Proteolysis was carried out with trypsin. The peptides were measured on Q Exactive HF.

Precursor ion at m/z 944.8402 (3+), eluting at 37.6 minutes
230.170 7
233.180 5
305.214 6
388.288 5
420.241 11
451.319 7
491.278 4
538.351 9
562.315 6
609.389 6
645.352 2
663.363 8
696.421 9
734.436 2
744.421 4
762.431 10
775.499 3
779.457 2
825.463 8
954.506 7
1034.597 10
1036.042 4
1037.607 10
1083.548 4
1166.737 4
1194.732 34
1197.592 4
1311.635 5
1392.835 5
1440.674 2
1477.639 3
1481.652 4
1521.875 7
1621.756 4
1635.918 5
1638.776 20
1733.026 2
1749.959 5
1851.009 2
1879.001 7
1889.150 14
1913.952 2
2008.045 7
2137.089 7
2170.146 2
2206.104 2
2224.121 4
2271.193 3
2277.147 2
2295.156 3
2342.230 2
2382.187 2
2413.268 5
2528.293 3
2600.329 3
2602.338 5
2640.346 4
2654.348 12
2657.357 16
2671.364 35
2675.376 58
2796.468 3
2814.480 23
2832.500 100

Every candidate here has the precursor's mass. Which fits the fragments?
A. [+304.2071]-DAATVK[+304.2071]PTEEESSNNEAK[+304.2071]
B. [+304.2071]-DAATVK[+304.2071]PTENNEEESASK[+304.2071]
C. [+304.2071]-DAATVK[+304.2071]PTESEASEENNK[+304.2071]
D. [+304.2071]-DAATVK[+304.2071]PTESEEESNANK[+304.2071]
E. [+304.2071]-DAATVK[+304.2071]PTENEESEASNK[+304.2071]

[+304.2071]-DAATVK[+304.2071]PTENNEEESASK[+304.2071], listed as B. Matching b and y ions: 18 for A, 32 for B, 18 for C, 18 for D and 20 for E.

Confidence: very strong
Assigned peaks:
| m/z | ion |
|---|---|
| 451.319 | y1 |
| 538.351 | y2 |
| 609.389 | y3 |
| 696.421 | y4 |
| 825.463 | y5 |
| 954.506 | y6 |
| 1083.548 | y7 |
| 1197.592 | y8 |
| 1311.635 | y9 |
| 1440.674 | y10 |
| 1638.776 | y12 |
| 1036.042 | y13^2 |
| 2170.146 | y14 |
| 2271.193 | y15 |
| 2342.230 | y16 |
| 2413.268 | y17 |
| 420.241 | b1 |
| 491.278 | b2 |
| 562.315 | b3 |
| 663.363 | b4 |
| 762.431 | b5 |
| 1194.732 | b6 |
| 1392.835 | b8 |
| 1521.875 | b9 |
| 1635.918 | b10 |
| 1749.959 | b11 |
| 1879.001 | b12 |
| 2008.045 | b13 |
| 2137.089 | b14 |
| 2224.121 | b15 |
| 2295.156 | b16 |
| 2382.187 | b17 |
| 1621.756 | y12-NH3 |
| 645.352 | b4-H2O |
| 744.421 | b5-H2O |
| 2206.104 | b15-H2O |
| 2277.147 | b16-H2O |
| 734.436 | a5 |
| 1166.737 | a6 |
| 1851.009 | a12 |
| 2832.500 | p |
| 305.214 | whole tag |